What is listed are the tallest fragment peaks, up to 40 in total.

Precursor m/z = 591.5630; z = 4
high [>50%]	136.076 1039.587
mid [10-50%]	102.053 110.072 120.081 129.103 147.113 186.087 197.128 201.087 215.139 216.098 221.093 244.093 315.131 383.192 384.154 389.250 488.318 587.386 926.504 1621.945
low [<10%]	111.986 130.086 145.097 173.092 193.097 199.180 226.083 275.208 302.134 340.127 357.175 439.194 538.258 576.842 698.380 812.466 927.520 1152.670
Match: YGYVTAEIANEIIDSHVVNKK [near certain]
Mods: none | Elemental formula: C106H167N27O34 | Calculated mass: 2362.2169 Da | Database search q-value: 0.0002 | Protein: Ferredoxin-like protein (TPE_0917, S5ZZ15) | Precursor neutral mass: 2362.223 Da | Order taken from the database: Y1-G2, V4-A9, N10-E11, D14-H16
Fragment matches:
E immonium: 102.053
H immonium: 110.072
y1-H2O: 129.103
y1-NH3: 130.086
Y immonium: 136.076
internal-TA-CO: 145.097
y1: 147.113
internal-TA: 173.092
internal-AN: 186.087
a2: 193.097
internal-AE: 201.087
internal-NE-CO: 216.098
b2: 221.093
internal-NE-H2O: 226.083
internal-NE: 244.093
y2: 275.208
internal-TAE: 302.134
internal-ANE: 315.131
internal-DSH: 340.127
internal-NEI: 357.175
b3: 384.154
y3: 389.250
internal-DSHV: 439.194
y4: 488.318
y10^2: 576.842
y5: 587.386
y12^2: 698.380
y8: 926.504
y9: 1039.587
y10: 1152.670

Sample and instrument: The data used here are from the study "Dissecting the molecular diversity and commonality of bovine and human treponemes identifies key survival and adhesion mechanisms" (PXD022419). Enzyme: trypsin. Acquisition was done on Q Exactive.